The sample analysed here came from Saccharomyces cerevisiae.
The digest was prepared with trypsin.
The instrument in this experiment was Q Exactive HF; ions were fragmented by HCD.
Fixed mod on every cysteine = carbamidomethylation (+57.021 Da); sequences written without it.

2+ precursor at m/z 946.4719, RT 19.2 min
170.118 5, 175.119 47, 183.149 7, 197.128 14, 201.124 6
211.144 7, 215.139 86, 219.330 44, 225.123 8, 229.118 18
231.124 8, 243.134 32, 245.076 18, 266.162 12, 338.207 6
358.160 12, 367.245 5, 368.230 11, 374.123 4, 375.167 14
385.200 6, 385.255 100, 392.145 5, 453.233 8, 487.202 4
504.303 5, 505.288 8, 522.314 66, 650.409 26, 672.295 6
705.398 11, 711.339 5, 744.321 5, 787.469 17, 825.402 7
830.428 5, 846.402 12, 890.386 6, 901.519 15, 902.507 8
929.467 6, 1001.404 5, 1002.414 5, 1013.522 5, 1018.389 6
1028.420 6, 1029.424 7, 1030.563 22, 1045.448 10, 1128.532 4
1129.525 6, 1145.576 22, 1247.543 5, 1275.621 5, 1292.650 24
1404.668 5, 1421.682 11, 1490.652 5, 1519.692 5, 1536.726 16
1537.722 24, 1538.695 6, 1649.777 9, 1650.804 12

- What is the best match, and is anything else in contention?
    EILDEFDENHKHPIR | 99%

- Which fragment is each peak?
  175.119 = y1, 183.149 = int. PI-CO, 201.124 = int. LD-CO, 211.144 = int. PI, 215.139 = a2, 225.123 = b2-H2O, 229.118 = int. LD, 243.134 = b2, 245.076 = int. DE, 266.162 = int. HK, 338.207 = b3-H2O, 358.160 = int. LDE, 367.245 = y3-H2O, 368.230 = y3-NH3, 385.255 = y3, 392.145 = int. DEF, 453.233 = b4-H2O, 504.303 = y4-H2O, 505.288 = y4-NH3, 522.314 = y4, 650.409 = y5, 711.339 = y11^2+, 787.469 = y6, 825.402 = y13^2+, 901.519 = y7, 1013.522 = y8-NH3, 1030.563 = y8, 1145.576 = y9, 1275.621 = y10-NH3, 1292.650 = y10, 1404.668 = y11-NH3, 1421.682 = y11, 1490.652 = b12-NH3, 1519.692 = y12-NH3, 1536.726 = y12, 1537.722 = y12 iso1, 1649.777 = y13

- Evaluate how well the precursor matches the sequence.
  Compared with the calculated m/z (946.4685), the error amounts to +3.6 ppm.

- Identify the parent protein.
  Tryptophan synthase (TRP5, P00931), residues 291 to 305.

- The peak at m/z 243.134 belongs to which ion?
  mz=243.134; ion=b2; description=the first 2 residues (EI), charge 1+

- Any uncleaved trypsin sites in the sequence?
  1, C-terminal to K11.